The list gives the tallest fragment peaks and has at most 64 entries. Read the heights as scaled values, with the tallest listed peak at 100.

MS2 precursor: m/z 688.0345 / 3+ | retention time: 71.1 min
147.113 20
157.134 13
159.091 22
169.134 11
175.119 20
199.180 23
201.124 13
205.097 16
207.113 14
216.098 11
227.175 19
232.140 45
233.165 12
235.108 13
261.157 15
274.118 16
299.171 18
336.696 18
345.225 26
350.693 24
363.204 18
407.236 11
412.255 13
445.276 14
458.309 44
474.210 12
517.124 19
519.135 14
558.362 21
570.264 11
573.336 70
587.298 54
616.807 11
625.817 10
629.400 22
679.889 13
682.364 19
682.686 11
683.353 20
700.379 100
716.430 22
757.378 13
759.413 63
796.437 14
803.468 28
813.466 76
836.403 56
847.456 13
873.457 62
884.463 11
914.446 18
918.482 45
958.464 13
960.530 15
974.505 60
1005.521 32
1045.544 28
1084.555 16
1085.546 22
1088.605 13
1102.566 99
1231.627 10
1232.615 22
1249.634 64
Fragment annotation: 175.119 [y1] | 232.140 [y2] | 345.225 [y3] | 458.309 [y4] | 573.336 [y5] | 759.413 [y6] | 873.457 [y7] | 974.505 [y8] | 1045.544 [y9] | 1102.566 [y10] | 1249.634 [y11] | 474.210 [b4] | 587.298 [b5] | 700.379 [b6] | 350.693 [b6²⁺] | 813.466 [b7] | 407.236 [b7²⁺] | 960.530 [b8] | 1084.555 [y10-H2O] | 1085.546 [y10-NH3] | 1231.627 [y11-H2O] | 1232.615 [y11-NH3] | 616.807 [y11-NH3²⁺] | 683.353 [b6-NH3] | 796.437 [b7-NH3] | 682.364 [p-NH3³⁺] | 199.180 [int(LL-CO)] | 205.097 [int(FG)] | 216.098 [int(TN)] | 227.175 [int(LL)] | 299.171 [int(GQL)] | 412.255 [int(GQLL)] | 159.091 [immonium W]
Peptide call: C(cam)KGQLLIFGATNWDLIGR
Confidence: 0.99
PTMs: carbamidomethylation on C1
Chemical formula: C93H148N26O25S
Precursor mass error: -0.6 ppm
Share of listed intensity explained: 67%
Bonds covered: 14 of 17
Species: Homo sapiens

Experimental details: The sample is from Homo sapiens. Conditions of this sample: strain: HEK-293T; material: cells. The proteins had been digested by trypsin. Acquisition: HCD on Q Exactive.